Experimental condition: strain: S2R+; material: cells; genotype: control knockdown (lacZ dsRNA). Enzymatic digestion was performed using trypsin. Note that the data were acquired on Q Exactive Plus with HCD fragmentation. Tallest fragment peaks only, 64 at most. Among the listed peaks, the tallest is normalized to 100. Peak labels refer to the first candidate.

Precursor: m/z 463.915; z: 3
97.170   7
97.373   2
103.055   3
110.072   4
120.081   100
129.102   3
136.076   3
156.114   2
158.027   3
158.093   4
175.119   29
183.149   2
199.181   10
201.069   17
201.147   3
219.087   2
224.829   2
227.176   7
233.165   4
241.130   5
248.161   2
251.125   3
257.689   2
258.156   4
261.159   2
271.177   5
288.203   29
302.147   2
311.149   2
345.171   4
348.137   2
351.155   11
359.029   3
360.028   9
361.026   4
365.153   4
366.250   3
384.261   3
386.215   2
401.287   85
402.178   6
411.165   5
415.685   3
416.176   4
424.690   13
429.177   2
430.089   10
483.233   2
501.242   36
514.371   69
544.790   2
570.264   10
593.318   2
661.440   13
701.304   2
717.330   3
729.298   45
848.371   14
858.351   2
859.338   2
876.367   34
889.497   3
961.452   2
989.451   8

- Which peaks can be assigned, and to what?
  y1 (175.119), y2 (288.203), y3 (401.287), y3^2 (201.147), y4 (514.371), y4^2 (257.689), y5 (661.440), y6 (889.497), b2 (258.156), b3 (386.215), b4 (501.242), b4^2 (251.125), b5 (729.298), b5^2 (365.153), b6 (876.367), b7 (989.451), y1-NH3 (158.093), y2-NH3 (271.177), y3-NH3 (384.261), b2-NH3 (241.130), b4-H2O (483.233), b6-H2O (858.351), b6-NH3 (859.338), a5 (701.304), a6 (848.371), a7 (961.452), int LL-CO (199.181), int LL (227.176), int FL-CO (233.165), int FL (261.159), Imm-F (120.081)

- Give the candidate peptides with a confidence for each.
  TRQDC[+125.0477]FLLLR (confidence 0.99)

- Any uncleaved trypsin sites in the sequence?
  It contains 1, located after R2.

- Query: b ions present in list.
  b2, b3, b4, b5, b6 and b7.